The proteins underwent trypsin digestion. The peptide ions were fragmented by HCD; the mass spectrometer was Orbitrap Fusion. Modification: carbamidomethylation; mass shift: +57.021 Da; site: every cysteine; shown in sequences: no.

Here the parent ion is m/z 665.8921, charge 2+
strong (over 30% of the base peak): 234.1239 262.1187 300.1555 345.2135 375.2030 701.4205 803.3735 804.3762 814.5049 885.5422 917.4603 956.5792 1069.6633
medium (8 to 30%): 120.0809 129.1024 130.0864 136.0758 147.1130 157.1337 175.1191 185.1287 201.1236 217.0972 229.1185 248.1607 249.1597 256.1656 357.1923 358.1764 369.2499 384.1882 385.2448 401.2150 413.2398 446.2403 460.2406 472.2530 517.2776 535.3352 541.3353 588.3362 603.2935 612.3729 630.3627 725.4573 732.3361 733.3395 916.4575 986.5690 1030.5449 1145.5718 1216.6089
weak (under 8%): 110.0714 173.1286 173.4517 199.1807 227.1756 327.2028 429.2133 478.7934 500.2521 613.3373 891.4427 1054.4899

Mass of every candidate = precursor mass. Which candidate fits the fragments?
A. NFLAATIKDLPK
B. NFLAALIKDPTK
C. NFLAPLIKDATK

B
Matching the b and y ions to the spectrum gives 11 for A, 18 for B and 10 for C.

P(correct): 0.99
Explained peaks: 120.08 is imm F; 129.10 is y1-H2O; 130.09 is y1-NH3; 147.11 is y1; 199.18 is int. LI-CO; 227.18 is int. LI; 234.12 is a2; 248.16 is y2; 256.17 is int. LAA; 262.12 is b2; 327.20 is y3-H2O; 345.21 is y3; 357.19 is b3-H2O; 358.18 is b3-NH3; 369.25 is int. LAAL; 375.20 is b3; 429.21 is b4-NH3; 446.24 is b4; 460.24 is y4; 478.79 is y9++; 500.25 is b5-NH3; 517.28 is b5; 535.34 is y10++; 588.34 is y5; 613.34 is b6-NH3; 630.36 is b6; 701.42 is y6; 814.50 is y7; 885.54 is y8; 956.58 is y9; 986.57 is b9; 1069.66 is y10
Likely co-fragmented peptide: IADLIAEMAPER (2+, m/z 664.85): 175.12 is y1; 185.13 is b2; 300.16 is b3; 401.22 is y3; 413.24 is b4; 472.25 is y4; 603.29 is y5; 732.34 is y6; 803.37 is y7; 916.46 is y8